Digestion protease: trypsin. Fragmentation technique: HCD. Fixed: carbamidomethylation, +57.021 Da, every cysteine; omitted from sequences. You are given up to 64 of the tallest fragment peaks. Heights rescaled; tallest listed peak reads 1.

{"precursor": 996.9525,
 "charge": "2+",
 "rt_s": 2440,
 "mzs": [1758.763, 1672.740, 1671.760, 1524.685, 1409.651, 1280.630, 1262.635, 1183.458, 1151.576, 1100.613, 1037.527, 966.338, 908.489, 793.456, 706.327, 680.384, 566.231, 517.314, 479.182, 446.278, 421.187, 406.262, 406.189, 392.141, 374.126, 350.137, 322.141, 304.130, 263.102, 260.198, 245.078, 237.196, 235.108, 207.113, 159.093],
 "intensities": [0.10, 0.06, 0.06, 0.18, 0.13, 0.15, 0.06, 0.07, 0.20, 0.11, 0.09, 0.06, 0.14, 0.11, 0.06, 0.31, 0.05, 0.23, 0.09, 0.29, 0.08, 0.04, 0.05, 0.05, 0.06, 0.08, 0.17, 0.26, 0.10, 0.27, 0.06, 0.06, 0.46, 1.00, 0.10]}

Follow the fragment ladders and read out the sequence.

The precursor m/z of 996.9525 at charge 2+ translates to a neutral mass of 1991.890 Da.

y-ion ladder, read starting at the C-terminus, from H2O plus a proton (19.018):
y2 260.198: +241.180 = perhaps K + L/I (order unknown)
y3 446.278: +186.080 = W
y4 517.314: +71.036 = A
y5 680.384: +163.070 = Y
y6 793.456: +113.072 = L/I
y7 908.489: +115.033 = D
y8 1037.527: +129.038 = E
y9 1151.576: +114.049 = N
y10 1280.630: +129.054 = E
y12 1524.685: +244.055 = perhaps D + E (order unknown)
y13 1671.760: +147.075 = F
Whole peptide (MH+) minus the last y ion: 321.14 = a gap (residues unknown)

b series from the N-terminal end, starting value H+ (1.007):
b2 235.108: +234.101 = perhaps A + Y, or F + S, or H + P (order unknown)
b3 322.141: +87.033 = S

That gives [gap 234.101]SF[gap 244.055]ENEDLYAW[gap 241.180]; these steps do not settle the rest. I and L are not distinguished.

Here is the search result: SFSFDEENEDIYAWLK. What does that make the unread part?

- SF: calculated 234.100, observed 234.101
- DE: calculated 244.070, observed 244.055
- LK: calculated 241.179, observed 241.180
Whole peptide: calculated 1991.879 Da, measured 1991.890.

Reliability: 99%
Fragment ions: imm W 159.093, a2 207.113, b2 235.108, int(DE) 245.078, y2 260.198, int(FD) 263.102, b3-H2O 304.130, b3 322.141, int(SFD) 350.137, int(YAW) 421.187, y3 446.278, int(SFDE) 479.182, y4 517.314, b5-H2O 566.231, y5 680.384, y6 793.456, y7 908.489, y8 1037.527, y9 1151.576, y10 1280.630, y11 1409.651, y12 1524.685, y13 1671.760, y14 1758.763